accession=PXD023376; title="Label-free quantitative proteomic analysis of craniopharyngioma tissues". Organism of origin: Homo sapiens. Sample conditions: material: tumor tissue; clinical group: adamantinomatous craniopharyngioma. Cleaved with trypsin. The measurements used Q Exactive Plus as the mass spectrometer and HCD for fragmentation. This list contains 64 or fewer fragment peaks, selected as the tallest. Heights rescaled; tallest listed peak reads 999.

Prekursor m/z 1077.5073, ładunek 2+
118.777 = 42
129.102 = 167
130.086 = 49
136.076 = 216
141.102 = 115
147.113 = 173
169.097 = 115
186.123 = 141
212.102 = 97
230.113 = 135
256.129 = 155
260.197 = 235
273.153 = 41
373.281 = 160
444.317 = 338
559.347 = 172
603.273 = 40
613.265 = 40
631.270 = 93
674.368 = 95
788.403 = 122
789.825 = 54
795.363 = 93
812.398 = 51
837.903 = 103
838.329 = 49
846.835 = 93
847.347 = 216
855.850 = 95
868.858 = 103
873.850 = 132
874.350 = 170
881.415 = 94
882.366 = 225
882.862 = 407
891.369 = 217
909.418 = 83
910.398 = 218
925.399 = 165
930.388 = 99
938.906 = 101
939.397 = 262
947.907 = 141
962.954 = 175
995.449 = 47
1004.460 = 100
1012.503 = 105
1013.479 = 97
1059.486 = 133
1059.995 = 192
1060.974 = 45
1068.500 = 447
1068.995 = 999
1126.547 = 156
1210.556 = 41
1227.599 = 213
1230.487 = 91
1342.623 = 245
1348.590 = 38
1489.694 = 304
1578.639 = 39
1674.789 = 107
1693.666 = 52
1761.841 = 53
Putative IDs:
#1 QTYSK(+57.02)FDTNSHNDDALLK, 0.90
Elemental formula: C92H140N26O34
Precursor mass error: -1.2 ppm
Explained intensity: 80%
Protein match: Somatotropin (GH1, P01241)
Species: Homo sapiens
Neutral mass: 2153.000 Da
Fragment assignments:
- y1, 147.113
- y2, 260.197
- y3, 373.281
- y4, 444.317
- y5, 559.347
- y6, 674.368
- y7, 788.403
- y9, 1012.503
- y10, 1126.547
- y11, 1227.599
- y12, 1342.623
- y13, 1489.694
- y14, 1674.789
- y14 2+, 837.903
- y15, 1761.841
- y15 2+, 881.415
- y16 2+, 962.954
- y17 2+, 1013.479
- b2, 230.113
- b6, 812.398
- b14 2+, 855.850
- b15 2+, 891.369
- b16 2+, 947.907
- b17 2+, 1004.460
- y1-H2O, 129.102
- y1-NH3, 130.086
- y11-NH3, 1210.556
- b2-H2O, 212.102
- b6-NH3, 795.363
- b7-H2O, 909.418
- b7-NH3, 910.398
- b11-H2O, 1348.590
- b13-NH3, 1578.639
- b13-NH3 2+, 789.825
- b14-NH3, 1693.666
- b14-H2O 2+, 846.835
- b14-NH3 2+, 847.347
- b15-H2O 2+, 882.366
- b15-NH3 2+, 882.862
- b16-H2O 2+, 938.906
- b16-NH3 2+, 939.397
- b17-H2O 2+, 995.449
- precursor-H2O 2+, 1068.500
- precursor-NH3 2+, 1068.995
- int. SK(+57.02), 273.153
- imm Y, 136.076